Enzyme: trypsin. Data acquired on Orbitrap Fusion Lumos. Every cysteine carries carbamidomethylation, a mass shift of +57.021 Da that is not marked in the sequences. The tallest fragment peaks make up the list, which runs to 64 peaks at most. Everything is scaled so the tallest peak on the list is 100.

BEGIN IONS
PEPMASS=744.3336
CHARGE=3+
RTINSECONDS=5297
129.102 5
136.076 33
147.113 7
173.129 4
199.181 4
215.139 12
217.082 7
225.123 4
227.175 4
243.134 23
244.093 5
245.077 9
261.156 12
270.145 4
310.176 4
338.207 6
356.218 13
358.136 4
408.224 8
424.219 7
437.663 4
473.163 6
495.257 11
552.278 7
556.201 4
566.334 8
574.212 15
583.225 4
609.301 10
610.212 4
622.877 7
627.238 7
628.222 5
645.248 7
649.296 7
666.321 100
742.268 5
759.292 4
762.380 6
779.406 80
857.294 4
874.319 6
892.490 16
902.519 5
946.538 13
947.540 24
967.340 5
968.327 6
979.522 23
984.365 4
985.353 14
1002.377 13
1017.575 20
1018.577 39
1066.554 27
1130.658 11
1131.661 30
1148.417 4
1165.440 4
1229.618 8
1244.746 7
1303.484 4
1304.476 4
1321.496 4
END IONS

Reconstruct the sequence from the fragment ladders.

At charge 3+, a precursor m/z of 744.3336 gives a neutral mass of 2229.979 Da.

The y series goes from the C-terminus, and its starting value is water plus a proton (19.018):
y1 147.113: +128.095 = K
y2 261.156: +114.043 = N
y3 408.224: +147.068 = F
y4 495.257: +87.033 = S
y5 609.301: +114.044 = N
y6 666.321: +57.020 = G
y7 779.406: +113.085 = L/I
y8 892.490: +113.084 = L/I
y9 979.522: +87.032 = S
y10 1066.554: +87.032 = S
y11 1229.618: +163.064 = Y
Step from the final y ion to the whole peptide (MH+): 1001.37 = an unread stretch

The b-ion series, read from the N-terminus, with a start of 1.007 (one proton):
b2 245.077: +244.070 = possibly D + E, or M(+15.99) + P
b4 473.163: +228.086 = possibly M + P, or N + N
b5 574.212: +101.049 = T
b6 645.248: +71.036 = A
b7 759.292: +114.044 = N
b8 874.319: +115.027 = D
b9 1002.377: +128.058 = Q
b10 1165.440: +163.063 = Y

So far the sequence reads {244.070}{228.086}TANDQYSSLLGNSFNK, with masses in place of the unread parts. Leu and Ile weigh the same, so both are written L.

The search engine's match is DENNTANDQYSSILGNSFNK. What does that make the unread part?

- DE: calculated 244.070, observed 244.070
- NN: calculated 228.086, observed 228.086
Calculated mass 2229.977 Da; observed 2229.979 Da.

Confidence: firm
Peak labels: 147.113 = y1, 261.156 = y2, 408.224 = y3, 495.257 = y4, 609.301 = y5, 666.321 = y6, 779.406 = y7, 892.490 = y8, 979.522 = y9, 1066.554 = y10, 1229.618 = y11, 245.077 = b2, 473.163 = b4, 574.212 = b5, 645.248 = b6, 759.292 = b7, 874.319 = b8, 1002.377 = b9, 1165.440 = b10, 129.102 = y1-18, 649.296 = y6-17, 762.380 = y7-17, 556.201 = b5-18, 627.238 = b6-18, 628.222 = b6-17, 742.268 = b7-17, 857.294 = b8-17, 984.365 = b9-18, 985.353 = b9-17, 1148.417 = b10-17, 1321.496 = b12-18, 217.082 = a2, 199.181 = int. IL-28, 227.175 = int. IL, 244.093 = int. EN, 358.136 = int. ENN, 136.076 = imm. Y